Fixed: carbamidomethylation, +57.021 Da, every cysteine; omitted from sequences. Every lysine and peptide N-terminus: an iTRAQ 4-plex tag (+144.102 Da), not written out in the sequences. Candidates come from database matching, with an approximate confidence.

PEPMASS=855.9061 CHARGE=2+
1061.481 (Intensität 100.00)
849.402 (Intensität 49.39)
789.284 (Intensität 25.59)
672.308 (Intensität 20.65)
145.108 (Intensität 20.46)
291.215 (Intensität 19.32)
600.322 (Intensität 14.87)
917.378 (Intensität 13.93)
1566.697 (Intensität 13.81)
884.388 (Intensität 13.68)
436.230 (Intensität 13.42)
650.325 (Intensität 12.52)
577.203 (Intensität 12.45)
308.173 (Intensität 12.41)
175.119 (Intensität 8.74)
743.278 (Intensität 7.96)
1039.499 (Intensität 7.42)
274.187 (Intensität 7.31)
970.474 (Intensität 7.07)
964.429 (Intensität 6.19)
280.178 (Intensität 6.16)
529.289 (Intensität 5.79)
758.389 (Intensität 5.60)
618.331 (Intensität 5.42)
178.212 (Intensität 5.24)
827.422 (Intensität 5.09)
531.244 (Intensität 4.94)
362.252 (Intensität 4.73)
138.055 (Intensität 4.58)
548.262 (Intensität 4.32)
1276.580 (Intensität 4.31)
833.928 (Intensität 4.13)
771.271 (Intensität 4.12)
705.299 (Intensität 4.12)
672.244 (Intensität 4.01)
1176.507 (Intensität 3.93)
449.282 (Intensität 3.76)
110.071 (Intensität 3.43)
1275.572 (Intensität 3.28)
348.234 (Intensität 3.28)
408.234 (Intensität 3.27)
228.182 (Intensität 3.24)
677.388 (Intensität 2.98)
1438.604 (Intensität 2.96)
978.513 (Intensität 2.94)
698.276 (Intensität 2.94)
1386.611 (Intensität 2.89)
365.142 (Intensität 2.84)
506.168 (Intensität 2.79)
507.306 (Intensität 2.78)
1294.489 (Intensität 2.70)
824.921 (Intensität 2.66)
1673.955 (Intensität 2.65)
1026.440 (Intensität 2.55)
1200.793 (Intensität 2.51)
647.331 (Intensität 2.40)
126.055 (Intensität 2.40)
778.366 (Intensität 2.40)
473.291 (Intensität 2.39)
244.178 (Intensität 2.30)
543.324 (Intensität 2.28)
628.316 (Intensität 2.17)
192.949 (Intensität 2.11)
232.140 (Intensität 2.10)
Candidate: YQVDPDACFSAK with a sodium ion in place of a proton (+21.982 Da) (unlocalised) (prob. 0.90)
Observed mass: 1709.798 Da
Annotation: 291.215 y1+ | 362.252 y2+ | 449.282 y3+ | 827.422 y6+ | 964.429 y7+ | 1061.481 y8+ | 531.244 y8++ | 1176.507 y9+ | 1275.572 y10+ | 308.173 b1+ | 436.230 b2+ | 650.325 b4+ | 884.388 b6+ | 274.187 y1-NH3+ | 1386.611 y11-NH3+ | 280.178 a1+ | 408.234 a2+ | 507.306 a3+ | 145.108 cleaved tag | 1276.580 y10+ isotope

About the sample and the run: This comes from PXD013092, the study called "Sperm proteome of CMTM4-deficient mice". The sample under study is from Mus musculus. Experimental condition: material: sperm; itraq mix: Cmtm4 knockout and wild type. Enzyme: trypsin. Spectrometer: Q Exactive.